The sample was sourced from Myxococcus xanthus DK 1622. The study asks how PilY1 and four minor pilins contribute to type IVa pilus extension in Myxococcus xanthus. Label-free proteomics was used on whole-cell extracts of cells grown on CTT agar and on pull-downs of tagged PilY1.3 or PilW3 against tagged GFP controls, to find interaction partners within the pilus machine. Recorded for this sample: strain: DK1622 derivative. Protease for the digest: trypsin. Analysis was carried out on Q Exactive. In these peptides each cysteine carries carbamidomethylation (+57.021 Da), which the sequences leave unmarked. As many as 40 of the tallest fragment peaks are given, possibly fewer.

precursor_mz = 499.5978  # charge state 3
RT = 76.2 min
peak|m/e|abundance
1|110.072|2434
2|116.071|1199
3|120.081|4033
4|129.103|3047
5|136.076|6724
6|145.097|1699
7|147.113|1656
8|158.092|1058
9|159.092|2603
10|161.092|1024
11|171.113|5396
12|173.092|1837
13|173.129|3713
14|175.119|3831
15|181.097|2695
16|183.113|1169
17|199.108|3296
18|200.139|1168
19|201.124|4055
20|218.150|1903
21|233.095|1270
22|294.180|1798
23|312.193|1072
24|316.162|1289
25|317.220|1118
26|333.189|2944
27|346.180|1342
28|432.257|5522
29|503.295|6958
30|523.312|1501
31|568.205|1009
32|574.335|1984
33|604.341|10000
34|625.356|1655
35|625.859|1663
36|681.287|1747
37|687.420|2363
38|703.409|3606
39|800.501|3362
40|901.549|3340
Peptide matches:
1. YGDTMLLVTAVSAR: 99%
Molecular formula: C65H109N17O21S; Bond coverage: 8 of 13; Observed mass: 1495.772 Da
What each peak is: {"imm(Y)": 136.076, "int(TA-28)": 145.097, "y1-17": 158.092, "int(AV)": 171.113, "int(TA)": 173.092, "int(VT-28)": 173.129, "y1": 175.119, "int(VT-18)": 183.113, "int(VT)": 201.124, "int(TM)": 233.095, "y3-17": 316.162, "y3": 333.189, "int(TML)": 346.180, "y4": 432.257, "y5": 503.295, "b5": 568.205, "y6": 604.341, "b6": 681.287, "y7": 703.409}